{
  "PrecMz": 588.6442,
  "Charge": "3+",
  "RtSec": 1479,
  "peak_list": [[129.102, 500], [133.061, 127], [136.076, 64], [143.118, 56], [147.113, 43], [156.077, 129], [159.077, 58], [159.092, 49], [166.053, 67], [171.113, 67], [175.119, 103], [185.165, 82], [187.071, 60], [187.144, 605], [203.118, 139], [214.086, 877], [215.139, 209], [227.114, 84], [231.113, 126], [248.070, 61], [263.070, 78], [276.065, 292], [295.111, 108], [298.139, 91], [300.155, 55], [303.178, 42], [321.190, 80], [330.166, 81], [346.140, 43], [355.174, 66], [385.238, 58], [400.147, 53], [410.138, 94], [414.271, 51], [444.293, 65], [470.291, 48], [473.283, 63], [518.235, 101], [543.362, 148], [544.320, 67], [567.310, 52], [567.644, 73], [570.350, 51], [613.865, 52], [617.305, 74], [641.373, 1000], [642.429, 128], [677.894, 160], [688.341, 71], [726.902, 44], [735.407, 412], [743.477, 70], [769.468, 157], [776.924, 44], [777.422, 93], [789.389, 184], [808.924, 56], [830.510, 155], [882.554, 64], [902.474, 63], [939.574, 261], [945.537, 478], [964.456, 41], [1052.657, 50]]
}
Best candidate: FM(+15.99)DAGSSLGLKPAGLGAR, probability 99%
Chemical formula: C76H126N22O24S | Monoisotopic mass: 1762.9036 Da | Mass error: +4.1 ppm | Matched intensity: 36% | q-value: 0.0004 | Protein match: Aminomethyltransferase (gcvT, B5Y9D5) | Location: 208-225 | Precursor neutral mass: 1762.911 Da | Order not shown by the fragments: A4-G5, G14-L15, G16-A17
Matched peaks: y7 at 641.373, y16++ at 735.407, y10 at 939.574, y15++ at 677.894, y8 at 769.468, b2-CH4SO at 231.113, b2 at 295.111, y1 at 175.119, b3 at 410.138, y7++ at 321.190, prec-CH4SO+++ isotope at 567.644, y6 at 544.320, y9 at 882.554, y5 at 473.283, y8++ at 385.238, y17++ at 808.924, y13++ at 613.865, prec-CH4SO+++ at 567.310, y12++ at 570.350, y11 at 1052.657, y10++ at 470.291, y17-CH4SO++ at 776.924, b3-CH4SO at 346.140, y3 at 303.178

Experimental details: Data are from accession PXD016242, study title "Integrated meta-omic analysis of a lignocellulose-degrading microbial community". A cellulose-degrading, methane-producing microbial consortium (SEM1b) enriched from a biogas reactor was grown on spruce cellulose and sampled over its life cycle at eight time points in triplicate flasks. Metaproteomics, with metatranscriptomics and metabolomics, was used to estimate absolute protein and RNA levels and protein-to-RNA ratios per population over time. Peptides were produced with trypsin as the protease. Instrument and fragmentation method: Q Exactive, HCD.